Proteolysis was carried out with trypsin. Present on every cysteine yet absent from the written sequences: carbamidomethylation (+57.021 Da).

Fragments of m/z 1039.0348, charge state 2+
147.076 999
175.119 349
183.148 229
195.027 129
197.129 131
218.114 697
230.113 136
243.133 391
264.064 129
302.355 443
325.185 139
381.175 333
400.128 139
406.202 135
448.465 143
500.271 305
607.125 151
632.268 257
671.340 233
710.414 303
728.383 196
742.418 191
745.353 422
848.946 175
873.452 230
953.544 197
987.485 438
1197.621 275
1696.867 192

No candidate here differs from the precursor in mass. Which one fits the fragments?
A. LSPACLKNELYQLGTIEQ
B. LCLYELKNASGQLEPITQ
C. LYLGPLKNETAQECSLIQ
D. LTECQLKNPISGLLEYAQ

Candidate D, LTECQLKNPISGLLEYAQ. Ion types: b and y; matched: 1 for A, 1 for B, 1 for C and 11 for D.

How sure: 99%
Peak assignments:
y1 147.076
y2 218.114
b8 987.485
b6 745.353
int LE 243.133
y3 381.175
b10 1197.621
b5 632.268
b12^2 671.340
b7 873.452
b15 1696.867
b15^2 848.946
int NPI 325.185
b2-H2O 197.129